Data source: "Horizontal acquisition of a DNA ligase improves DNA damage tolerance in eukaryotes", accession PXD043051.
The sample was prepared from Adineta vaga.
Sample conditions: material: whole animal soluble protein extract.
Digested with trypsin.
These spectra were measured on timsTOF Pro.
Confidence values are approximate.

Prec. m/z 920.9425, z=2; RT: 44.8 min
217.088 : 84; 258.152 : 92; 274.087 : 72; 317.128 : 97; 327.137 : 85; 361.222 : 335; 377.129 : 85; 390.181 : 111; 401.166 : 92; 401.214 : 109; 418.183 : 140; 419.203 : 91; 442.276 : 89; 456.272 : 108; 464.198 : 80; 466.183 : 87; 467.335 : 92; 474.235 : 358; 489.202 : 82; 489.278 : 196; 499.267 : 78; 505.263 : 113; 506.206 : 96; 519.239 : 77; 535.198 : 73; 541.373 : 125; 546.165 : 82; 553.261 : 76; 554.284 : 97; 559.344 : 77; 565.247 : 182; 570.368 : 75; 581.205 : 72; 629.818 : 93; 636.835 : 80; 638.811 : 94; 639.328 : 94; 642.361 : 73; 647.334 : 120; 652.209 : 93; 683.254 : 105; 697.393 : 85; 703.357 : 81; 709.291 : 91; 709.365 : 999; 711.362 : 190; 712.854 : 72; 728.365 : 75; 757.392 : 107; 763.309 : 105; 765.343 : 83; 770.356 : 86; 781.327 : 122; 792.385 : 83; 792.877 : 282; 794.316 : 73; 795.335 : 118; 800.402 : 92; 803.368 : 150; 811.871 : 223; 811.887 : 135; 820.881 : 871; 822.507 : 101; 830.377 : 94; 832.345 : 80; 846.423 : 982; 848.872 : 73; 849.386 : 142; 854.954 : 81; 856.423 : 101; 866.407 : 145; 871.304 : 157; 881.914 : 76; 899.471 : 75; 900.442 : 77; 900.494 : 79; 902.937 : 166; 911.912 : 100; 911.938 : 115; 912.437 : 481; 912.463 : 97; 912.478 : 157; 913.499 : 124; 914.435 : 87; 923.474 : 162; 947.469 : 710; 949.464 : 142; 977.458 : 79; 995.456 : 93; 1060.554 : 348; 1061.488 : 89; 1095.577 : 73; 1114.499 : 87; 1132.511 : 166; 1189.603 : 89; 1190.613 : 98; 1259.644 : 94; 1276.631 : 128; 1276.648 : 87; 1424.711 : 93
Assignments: 361.222 -> y3 +SVR, 489.278 -> y4 +Q, 709.365 -> y6 +GY, 846.423 -> y7 +H, 947.469 -> y8 +T, 474.235 -> y8 2+, 1060.554 -> y9 +L, 1189.603 -> y10 +E, 1276.631 -> y11 +S, 638.811 -> y11 2+, 820.881 -> y14 2+ +GC[Carbamidomethyl]F, 418.183 -> b4, 565.247 -> b5 +F, 781.327 -> b7 +SE, 995.456 -> b9 +LT, 1132.511 -> b10 +H, 629.818 -> y11-H2O 2+, 703.357 -> y12-H2O 2+, 811.871 -> y14-H2O 2+, 763.309 -> b7-H2O, 977.458 -> b9-H2O, 1114.499 -> b10-H2O, 390.181 -> a4, 911.938 -> precursor-H2O 2+, 912.437 -> precursor-NH3 2+, 317.128 -> int(VGC[Carbamidomethyl]), 464.198 -> int(VGC[Carbamidomethyl]F), 1190.613 -> y10 M+1
Proposed peptide: TVGC[Carbamidomethyl]FSELTHGYQSVR
How sure: 99%
Modified residues: carbamidomethylation on C4
Chemical formula: C79H121N23O26S
Monoisotopic mass: 1839.8574 Da
Precursor mass error: +7.1 ppm
Cleavages seen: 10 of 15
Neutral mass: 1839.870 Da